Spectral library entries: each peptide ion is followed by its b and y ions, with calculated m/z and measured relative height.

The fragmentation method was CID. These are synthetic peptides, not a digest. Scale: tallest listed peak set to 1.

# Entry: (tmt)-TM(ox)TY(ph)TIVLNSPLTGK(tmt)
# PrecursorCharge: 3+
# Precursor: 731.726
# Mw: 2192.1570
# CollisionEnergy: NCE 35
Product m/z	int	annotation
267.6761	0.010	y3^2
331.2179	0.020	b1
372.7445	0.410	y5^2
376.2757	0.640	y1
416.2605	0.140	y6^2
433.2972	0.700	y2
473.2820	0.180	y7^2
478.2533	0.050	b2
529.8240	0.140	y8^2
534.3448	0.350	y3
579.3010	0.110	b3
635.9003	0.070	y10^2
647.4290	0.360	y4
686.4241	0.100	y11^2
744.4817	1.000	y5
822.3306	0.090	b4
831.5137	0.340	y6
858.4628	0.060	y13^2
923.3783	0.070	b5
931.9805	0.020	y14^2
945.5566	0.550	y7
1036.4624	0.180	b6
1058.6407	0.060	y8
1135.5308	0.370	b7
1157.7091	0.010	y9
1248.6149	0.230	b8
1270.7932	0.010	y10
1362.6577	0.110	b9
1449.6898	0.090	b10
END

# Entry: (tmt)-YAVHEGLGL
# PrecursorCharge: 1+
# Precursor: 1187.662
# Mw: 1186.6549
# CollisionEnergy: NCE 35
Product m/z	int	annotation
393.2336	0.090	b1
464.2707	0.240	b2
488.2715	0.010	y5
563.3391	0.460	b3
625.3304	0.190	y6
700.3979	0.490	b4
724.3988	0.070	y7
795.4359	0.120	y8
829.4406	0.820	b5
886.4620	0.440	b6
999.5461	1.000	b7
1056.5675	0.520	b8
END

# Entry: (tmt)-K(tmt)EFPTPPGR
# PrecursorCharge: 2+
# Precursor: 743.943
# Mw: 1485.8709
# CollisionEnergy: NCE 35
Product m/z	int	annotation
232.1404	0.030	y2
312.6768	0.050	y6^2
329.1932	0.050	y3
426.2459	0.350	y4
450.7323	0.010	y8^2
480.7996	0.020	b4^2
527.2936	0.040	y5
531.3234	0.150	b5^2
579.8498	0.120	b6^2
587.4281	0.390	b1
624.3464	0.330	y6
628.3762	0.040	b7^2
656.8869	0.140	b8^2
716.4707	1.000	b2
771.4148	0.880	y7
863.5391	0.420	b3
900.4574	0.240	y8
960.5919	0.070	b4
1061.6395	0.590	b5
1312.7666	0.170	b8
END

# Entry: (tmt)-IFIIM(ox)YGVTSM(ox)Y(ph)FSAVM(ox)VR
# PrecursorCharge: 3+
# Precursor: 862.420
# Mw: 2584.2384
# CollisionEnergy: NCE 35
Product m/z	int	annotation
274.1874	0.090	y2
339.6838	0.020	y6^2
343.2543	0.080	b1
413.2180	0.040	y7^2
421.2228	0.590	y3
490.3227	0.110	b2
520.2912	0.460	y4
534.7328	0.030	y8^2
591.3283	0.430	y5
603.4067	0.210	b3
608.2505	0.220	y9^2
651.7665	0.510	y10^2
678.3604	0.500	y6
702.2904	0.620	y11^2
716.4908	0.360	b4
751.8246	0.160	y12^2
780.3353	0.300	y13^2
825.4287	0.800	y7
861.8670	0.010	y14^2
863.5262	0.070	b5
935.3847	0.200	y15^2
991.9267	0.090	y16^2
1026.5896	0.280	b6
1048.4688	0.130	y17^2
1068.4584	0.360	y8
1083.6110	1.000	b7
1122.0029	0.090	y18^2
1182.6794	0.920	b8
1215.4938	0.170	y9
1283.7271	0.390	b9
1302.5259	0.180	y10
1370.7592	0.040	b10
1403.5735	0.090	y11
1502.6420	0.010	y12
1517.7946	0.020	b11
1559.6633	0.020	y13
END

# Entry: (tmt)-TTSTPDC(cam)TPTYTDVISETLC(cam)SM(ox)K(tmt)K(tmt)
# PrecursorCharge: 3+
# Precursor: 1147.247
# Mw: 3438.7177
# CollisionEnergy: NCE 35
Product m/z	int	annotation
376.2757	0.143	y1
432.2656	0.071	b2
519.2976	0.214	b3
620.3453	0.643	b4
620.8615	0.143	y6^2
671.3854	0.071	y7^2
733.5336	0.143	y2
779.4227	0.143	y9^2
832.4250	0.786	b6
943.0124	0.071	y12^2
967.6011	0.143	y4
992.4556	0.357	b7
993.5362	0.143	y13^2
1075.0679	0.143	y14^2
1093.5033	1.000	b8
1127.6317	0.428	y5
1174.1182	0.357	y16^2
1224.6420	0.071	y17^2
1240.7158	0.143	y6
1291.6038	0.143	b10
1304.6572	0.571	y18^2
1341.7634	0.143	y7
1410.6971	0.714	y20^2
1454.6671	0.143	b11
1470.8060	0.071	y8
1504.7369	0.071	y22^2
1532.7319	0.143	b23^2
1555.7147	0.143	b12
1557.8380	0.286	y9
1670.7417	0.286	b13
1769.8101	0.143	b14
END

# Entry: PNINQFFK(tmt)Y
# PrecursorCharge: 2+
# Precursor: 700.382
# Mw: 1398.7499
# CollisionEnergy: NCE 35
Product m/z	int	annotation
212.1030	0.110	b2
325.1870	0.200	b3
439.2299	0.160	b4
481.2709	0.020	y5^2
538.2924	0.040	y6^2
539.3391	0.500	y2
567.2885	0.230	b5
594.8344	0.030	y7^2
609.8453	1.000	b8^2
651.8558	0.030	y8^2
714.3569	0.120	b6
833.4759	0.770	y4
861.4254	0.130	b7
961.5345	0.320	y5
1075.5774	0.470	y6
1188.6615	0.210	y7
1302.7043	0.010	y8
END

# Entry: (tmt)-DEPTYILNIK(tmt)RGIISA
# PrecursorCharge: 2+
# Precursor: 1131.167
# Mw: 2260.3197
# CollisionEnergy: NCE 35
Product m/z	int	annotation
345.1971	0.060	b1
474.2397	0.130	b2
571.2925	0.010	b3
616.3777	0.030	y6
672.3402	0.030	b4
795.5007	0.020	y12^2
823.4819	0.030	b10^2
835.4035	0.100	b5
846.0245	0.010	y13^2
894.5509	0.440	y14^2
901.5325	0.060	b11^2
930.0432	0.120	b12^2
948.4876	0.100	b6
959.0721	1.000	y15^2
973.6356	0.100	y7
986.5852	0.340	b13^2
1043.1272	0.200	b14^2
1061.5717	0.060	b7
1086.7196	0.170	y8
1175.6146	0.050	b8
1200.7626	0.120	y9
1288.6986	0.040	b9
1313.8467	0.130	y10
1426.9307	0.080	y11
1589.9940	0.030	y12
1645.9565	0.010	b10
1691.0417	0.010	y13
1788.0945	0.160	y14
1917.1371	0.050	y15
END